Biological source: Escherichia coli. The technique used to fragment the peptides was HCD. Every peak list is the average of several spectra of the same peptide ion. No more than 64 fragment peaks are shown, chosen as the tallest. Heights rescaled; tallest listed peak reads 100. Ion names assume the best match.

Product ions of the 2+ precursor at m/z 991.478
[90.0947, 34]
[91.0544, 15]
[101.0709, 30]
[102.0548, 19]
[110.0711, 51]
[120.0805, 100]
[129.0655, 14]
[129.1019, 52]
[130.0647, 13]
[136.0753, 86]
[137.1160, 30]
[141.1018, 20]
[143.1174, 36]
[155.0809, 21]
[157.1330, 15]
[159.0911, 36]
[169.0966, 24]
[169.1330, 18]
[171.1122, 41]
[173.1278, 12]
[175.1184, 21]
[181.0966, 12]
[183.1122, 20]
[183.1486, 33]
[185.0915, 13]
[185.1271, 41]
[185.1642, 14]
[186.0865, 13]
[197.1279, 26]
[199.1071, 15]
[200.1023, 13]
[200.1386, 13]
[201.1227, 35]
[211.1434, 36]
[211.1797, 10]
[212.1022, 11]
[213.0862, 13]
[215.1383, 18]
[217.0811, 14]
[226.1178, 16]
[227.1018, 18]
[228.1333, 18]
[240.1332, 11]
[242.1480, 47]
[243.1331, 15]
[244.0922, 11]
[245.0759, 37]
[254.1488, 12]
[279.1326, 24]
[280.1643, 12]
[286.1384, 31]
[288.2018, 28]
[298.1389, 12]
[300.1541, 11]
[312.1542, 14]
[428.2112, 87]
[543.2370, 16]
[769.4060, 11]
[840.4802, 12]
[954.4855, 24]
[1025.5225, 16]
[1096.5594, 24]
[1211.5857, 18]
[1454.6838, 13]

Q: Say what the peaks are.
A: 185.1271 -> y1; 242.1480 -> y2; 428.2112 -> y4; 543.2370 -> y5; 769.4060 -> y7; 954.4855 -> y9; 1025.5225 -> y10; 1096.5594 -> y11; 1211.5857 -> y12; 1454.6838 -> y14; 171.1122 -> b2; 286.1384 -> b3; 143.1174 -> a2; 200.1023 -> int(AAG); 244.0922 -> int(GEG); 300.1541 -> int(ELG); 101.0709 -> immonium Q; 102.0548 -> immonium E; 159.0911 -> immonium W

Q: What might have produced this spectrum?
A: GLDELGWDAAGQLIDGEGR(+10) [0.99]

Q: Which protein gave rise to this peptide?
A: Bifunctional glutathionylspermidine synthetase/amidase (gss, P0AES0), residues 415 to 433.

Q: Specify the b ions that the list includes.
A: b2 and b3.

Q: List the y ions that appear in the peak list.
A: y1, y2, y4, y5, y7, y9, y10, y11, y12 and y14.